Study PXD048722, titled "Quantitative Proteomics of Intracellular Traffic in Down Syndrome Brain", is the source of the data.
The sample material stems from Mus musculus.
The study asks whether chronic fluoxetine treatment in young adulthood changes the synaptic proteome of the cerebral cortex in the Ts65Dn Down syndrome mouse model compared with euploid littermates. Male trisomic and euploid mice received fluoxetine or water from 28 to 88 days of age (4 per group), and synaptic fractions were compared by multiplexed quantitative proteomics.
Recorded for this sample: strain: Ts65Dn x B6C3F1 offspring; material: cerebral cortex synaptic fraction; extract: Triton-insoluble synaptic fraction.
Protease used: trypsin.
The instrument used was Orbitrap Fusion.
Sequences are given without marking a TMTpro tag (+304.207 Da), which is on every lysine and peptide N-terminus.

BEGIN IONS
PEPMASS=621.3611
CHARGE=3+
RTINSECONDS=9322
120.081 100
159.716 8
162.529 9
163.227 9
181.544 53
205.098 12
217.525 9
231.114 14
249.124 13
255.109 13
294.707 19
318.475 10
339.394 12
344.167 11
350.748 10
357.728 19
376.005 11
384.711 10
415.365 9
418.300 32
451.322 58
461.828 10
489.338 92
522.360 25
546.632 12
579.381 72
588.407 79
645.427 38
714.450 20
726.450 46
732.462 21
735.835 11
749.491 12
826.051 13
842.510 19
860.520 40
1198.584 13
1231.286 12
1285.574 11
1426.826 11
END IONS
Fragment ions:
451.322: y1 +K
522.360: y2 +A
579.381: y3 +G
726.450: y4 +F
418.300: b1 +L
489.338: b2 +A
588.407: b3 +V
645.427: b4 +G
732.462: b5 +S
860.520: b6 +Q
714.450: b5-H2O
842.510: b6-H2O
205.098: FG internal
120.081: Imm-F
Candidate: LAVGSQFEFGAK
Posterior probability: 99%
Modified residues: only the fixed ones | Chemical formula: C74[13C]14H138N16[15N]4O23 | Theoretical neutral mass: 1861.0595 Da | Precursor mass error: +1.1 ppm | Share of listed intensity explained: 65% | Bond coverage: 10 of 11 | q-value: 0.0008